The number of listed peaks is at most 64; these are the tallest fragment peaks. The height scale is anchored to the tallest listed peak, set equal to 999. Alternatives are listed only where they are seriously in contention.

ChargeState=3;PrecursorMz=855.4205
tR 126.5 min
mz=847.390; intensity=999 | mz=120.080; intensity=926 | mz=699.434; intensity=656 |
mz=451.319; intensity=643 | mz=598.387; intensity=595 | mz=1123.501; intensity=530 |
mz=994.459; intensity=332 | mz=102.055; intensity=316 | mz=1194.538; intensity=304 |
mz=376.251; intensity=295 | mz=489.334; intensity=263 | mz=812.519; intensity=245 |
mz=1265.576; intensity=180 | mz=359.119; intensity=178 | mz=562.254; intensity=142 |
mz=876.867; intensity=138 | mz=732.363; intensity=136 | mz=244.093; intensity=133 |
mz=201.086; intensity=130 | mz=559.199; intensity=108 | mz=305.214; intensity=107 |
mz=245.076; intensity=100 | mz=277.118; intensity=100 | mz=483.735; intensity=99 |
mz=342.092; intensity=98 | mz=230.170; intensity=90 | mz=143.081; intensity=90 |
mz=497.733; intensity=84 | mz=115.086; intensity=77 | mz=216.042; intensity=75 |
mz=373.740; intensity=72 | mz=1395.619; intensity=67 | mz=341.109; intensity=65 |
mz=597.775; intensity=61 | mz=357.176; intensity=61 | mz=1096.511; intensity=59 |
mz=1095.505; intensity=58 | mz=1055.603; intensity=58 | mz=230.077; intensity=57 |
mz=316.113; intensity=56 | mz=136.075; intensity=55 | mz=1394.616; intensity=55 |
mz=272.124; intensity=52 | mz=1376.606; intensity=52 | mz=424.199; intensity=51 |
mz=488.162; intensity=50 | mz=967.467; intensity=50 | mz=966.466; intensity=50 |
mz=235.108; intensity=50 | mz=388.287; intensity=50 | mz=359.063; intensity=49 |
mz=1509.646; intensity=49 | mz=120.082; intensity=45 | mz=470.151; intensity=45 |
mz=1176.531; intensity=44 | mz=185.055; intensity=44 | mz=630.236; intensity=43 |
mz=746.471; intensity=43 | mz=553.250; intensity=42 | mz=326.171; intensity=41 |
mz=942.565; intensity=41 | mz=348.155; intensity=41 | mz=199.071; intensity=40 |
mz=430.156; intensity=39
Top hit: (tmtpro)-AIY(ph)DFEAAEDNELTFK(tmtpro)
Chance of being right: 99%
Elemental formula: C101[13C]14H173N20[15N]4O39P
Error: +0.6 ppm
Share of listed intensity explained: 86%
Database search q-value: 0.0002
Species: Homo sapiens
Annotation: {"E immonium": 102.055, "internal-AA-CO": 115.086, "F immonium": 120.080, "Y immonium": 136.075, "internal-AA": 143.081, "internal-EA": 201.086, "Y(ph) immonium": 216.042, "internal-DN": 230.077, "internal-NE": 244.093, "internal-ED": 245.076, "internal-EAA": 272.124, "internal-FE": 277.118, "whole tag": 305.214, "internal-AED": 316.113, "internal-EDN-H2O": 341.109, "internal-FEA": 348.155, "internal-NEL": 357.176, "internal-Y(ph)D": 359.063, "internal-EDN": 359.119, "b1": 376.251, "internal-AEDN": 430.156, "y1": 451.319, "internal-EDNE": 488.162, "b2": 489.334, "y2": 598.387, "y3": 699.434, "b3": 732.363, "y4": 812.519, "b4": 847.390, "a5": 966.466, "a5 M+1": 967.467, "b5": 994.459, "y6": 1055.603, "a6": 1095.505, "a6 M+1": 1096.511, "b6": 1123.501, "b7-H2O": 1176.531, "b7": 1194.538, "b8": 1265.576, "b9-H2O": 1376.606, "b9": 1394.616, "b9 M+1": 1395.619, "b10": 1509.646}

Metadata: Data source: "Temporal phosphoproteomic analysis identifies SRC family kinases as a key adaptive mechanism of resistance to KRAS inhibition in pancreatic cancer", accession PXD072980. Sample: Homo sapiens. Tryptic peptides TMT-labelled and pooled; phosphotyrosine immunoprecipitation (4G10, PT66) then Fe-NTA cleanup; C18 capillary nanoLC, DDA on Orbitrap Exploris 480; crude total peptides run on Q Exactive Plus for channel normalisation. Recorded for this sample: strain: SU.86.86; material: pancreatic cancer cells. Protein digestion was performed with trypsin. Setup: Orbitrap Exploris 480, HCD.